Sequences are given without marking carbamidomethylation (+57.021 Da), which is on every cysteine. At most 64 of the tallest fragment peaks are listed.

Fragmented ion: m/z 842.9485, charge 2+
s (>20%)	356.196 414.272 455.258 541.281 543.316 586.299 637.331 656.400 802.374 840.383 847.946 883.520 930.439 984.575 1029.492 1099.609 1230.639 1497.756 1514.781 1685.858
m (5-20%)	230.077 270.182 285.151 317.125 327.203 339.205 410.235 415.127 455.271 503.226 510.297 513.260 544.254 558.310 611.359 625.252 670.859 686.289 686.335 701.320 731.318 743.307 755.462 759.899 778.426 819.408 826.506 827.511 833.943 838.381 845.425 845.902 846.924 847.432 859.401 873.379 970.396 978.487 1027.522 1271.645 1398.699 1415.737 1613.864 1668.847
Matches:
1. AVVGQMDTGAVLEPAVK [99%]
Mods: none | Chemical formula: C73H125N19O24S | Calculated monoisotopic mass: 1683.8866 Da | Explained intensity: 54% | Bonds covered: 13 of 16 | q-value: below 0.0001 | From protein: Dihydroxy-acid dehydratase (CA606_06105, A0A290MWG7) | Order not shown by the fragments: P14-K17
Fragment annotation:
ion	m/z
y4+	414.272
y5+	543.316
y6+	656.400
y7+	755.462
y8+	826.506
y9+	883.520
y10+	984.575
y11+	1099.609
y12+	1230.639
y14+	1415.737
y15+	1514.781
y16+	1613.864
b3+	270.182
b4+	327.203
b5+	455.258
b6+	586.299
b7+	701.320
b8+	802.374
b9+	859.401
b10+	930.439
b11+	1029.492
b13+	1271.645
y13-H2O++	670.859
y14-NH3+	1398.699
y15-NH3+	1497.756
a6+	558.310
parent-H2O++	833.943
y8+ iso1	827.511

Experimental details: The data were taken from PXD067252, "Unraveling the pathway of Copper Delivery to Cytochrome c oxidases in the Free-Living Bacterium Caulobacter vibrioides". Sample origin: Caulobacter vibrioides NA1000. The sample: strain: NA1000; material: whole cells. The enzyme used for digestion was trypsin. Instrument: timsTOF Pro.